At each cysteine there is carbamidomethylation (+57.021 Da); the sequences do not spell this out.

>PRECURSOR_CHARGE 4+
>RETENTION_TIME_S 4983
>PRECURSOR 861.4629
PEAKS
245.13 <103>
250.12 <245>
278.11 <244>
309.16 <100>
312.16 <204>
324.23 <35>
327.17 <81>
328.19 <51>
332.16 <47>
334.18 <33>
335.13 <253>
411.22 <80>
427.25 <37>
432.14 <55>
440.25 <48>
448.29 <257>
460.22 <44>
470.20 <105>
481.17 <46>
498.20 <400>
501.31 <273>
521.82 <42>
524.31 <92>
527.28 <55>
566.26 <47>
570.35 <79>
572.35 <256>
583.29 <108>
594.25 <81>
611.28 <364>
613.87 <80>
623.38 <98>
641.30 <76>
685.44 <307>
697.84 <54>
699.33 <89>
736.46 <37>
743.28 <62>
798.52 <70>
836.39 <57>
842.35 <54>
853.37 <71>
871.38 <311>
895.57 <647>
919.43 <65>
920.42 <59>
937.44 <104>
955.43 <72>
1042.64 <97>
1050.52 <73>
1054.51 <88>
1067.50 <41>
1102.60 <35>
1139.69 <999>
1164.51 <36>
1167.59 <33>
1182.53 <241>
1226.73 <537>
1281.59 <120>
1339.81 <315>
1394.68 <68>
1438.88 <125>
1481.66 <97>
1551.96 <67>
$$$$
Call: NYGYIPQTLSGDGDPVDVLVLSPFPILAGAVVR 99%
Modified residues: none
Elemental formula: C159H248N38O47
Share of listed intensity explained: 82%
Bonds covered: 19 of 32
Protein's organism: Cupriavidus necator
Precursor neutral mass: 3441.822 Da
Cleavage: one end was not made by the enzyme
Peak identities: 501.31 = y5+ | 572.35 = y6+ | 685.44 = y7+ | 798.52 = y8+ | 895.57 = y9+ | 448.29 = y9++ | 1042.64 = y10+ | 521.82 = y10++ | 1139.69 = y11+ | 570.35 = y11++ | 1226.73 = y12+ | 613.87 = y12++ | 1339.81 = y13+ | 1438.88 = y14+ | 1551.96 = y15+ | 278.11 = b2+ | 335.13 = b3+ | 498.20 = b4+ | 611.28 = b5+ | 836.39 = b7+ | 937.44 = b8+ | 1050.52 = b9+ | 1481.66 = b14+ | 481.17 = b4-NH3+ | 594.25 = b5-NH3+ | 919.43 = b8-H2O+ | 920.42 = b8-NH3+ | 250.12 = a2+ | 470.20 = a4+ | 583.29 = a5+ | 245.13 = PF internal | 309.16 = PQT-H2O internal | 312.16 = DPV internal | 324.23 = PIL internal | 327.17 = PQT internal | 328.19 = DVL internal | 332.16 = SPF internal | 334.18 = GYI internal | 411.22 = PVDV internal | 427.25 = VDVL internal | 440.25 = IPQT internal | 524.31 = PVDVL internal | 527.28 = PQTLS internal | 623.38 = PVDVLV internal

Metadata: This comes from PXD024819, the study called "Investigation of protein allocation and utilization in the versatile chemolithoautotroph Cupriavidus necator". Taxonomy: Cupriavidus necator H16. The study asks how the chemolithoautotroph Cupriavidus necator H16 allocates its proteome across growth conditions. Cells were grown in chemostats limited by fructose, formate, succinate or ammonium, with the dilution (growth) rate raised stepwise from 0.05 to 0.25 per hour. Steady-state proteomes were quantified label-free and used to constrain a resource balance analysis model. The sample: strain: H16 (DSM 428); genome: GCA_000009285.2; material: whole cells; setting: chemostat steady state; medium: minimal medium, ammonium limitation (fructose carbon source); dilution rate: 0.25 per hour. Digestion was done with trypsin. Instrument used: Q Exactive HF. Fragmentation used: HCD.